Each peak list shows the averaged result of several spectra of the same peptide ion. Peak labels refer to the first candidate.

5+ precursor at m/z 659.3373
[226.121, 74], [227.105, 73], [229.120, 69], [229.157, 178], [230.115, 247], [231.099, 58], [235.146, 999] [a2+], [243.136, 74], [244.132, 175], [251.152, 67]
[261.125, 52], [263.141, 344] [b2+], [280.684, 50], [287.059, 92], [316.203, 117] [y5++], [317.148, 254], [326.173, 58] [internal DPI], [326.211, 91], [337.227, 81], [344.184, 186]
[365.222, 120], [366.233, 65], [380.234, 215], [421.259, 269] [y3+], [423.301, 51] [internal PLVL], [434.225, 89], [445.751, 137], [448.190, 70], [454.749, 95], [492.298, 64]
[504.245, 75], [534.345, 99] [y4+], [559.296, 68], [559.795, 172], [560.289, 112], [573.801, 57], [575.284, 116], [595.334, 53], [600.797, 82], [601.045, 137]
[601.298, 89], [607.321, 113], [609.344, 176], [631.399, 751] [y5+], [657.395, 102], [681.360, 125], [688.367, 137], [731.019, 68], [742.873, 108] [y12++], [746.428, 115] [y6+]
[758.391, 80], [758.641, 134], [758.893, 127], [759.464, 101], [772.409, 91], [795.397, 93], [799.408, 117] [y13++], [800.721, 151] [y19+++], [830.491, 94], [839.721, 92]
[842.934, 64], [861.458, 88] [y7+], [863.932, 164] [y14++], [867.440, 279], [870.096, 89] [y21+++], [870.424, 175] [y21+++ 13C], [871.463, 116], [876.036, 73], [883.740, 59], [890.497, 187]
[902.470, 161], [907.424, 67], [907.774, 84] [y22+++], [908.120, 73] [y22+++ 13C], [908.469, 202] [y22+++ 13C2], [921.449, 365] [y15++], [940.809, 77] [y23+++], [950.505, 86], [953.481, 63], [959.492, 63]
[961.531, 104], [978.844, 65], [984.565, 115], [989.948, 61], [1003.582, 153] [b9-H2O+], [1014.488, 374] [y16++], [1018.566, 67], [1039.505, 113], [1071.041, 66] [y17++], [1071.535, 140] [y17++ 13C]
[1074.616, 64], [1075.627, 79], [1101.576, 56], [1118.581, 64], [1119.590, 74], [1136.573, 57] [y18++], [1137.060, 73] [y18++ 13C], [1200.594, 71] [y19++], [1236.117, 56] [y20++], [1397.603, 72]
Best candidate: YVPLVLHAQMLWDELSRHNEDDPIFVR
Posterior probability: 99%
Modifications: none
Bond coverage: 18 of 26

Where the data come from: Species of origin: Escherichia coli. The spectra were recorded with HCD fragmentation.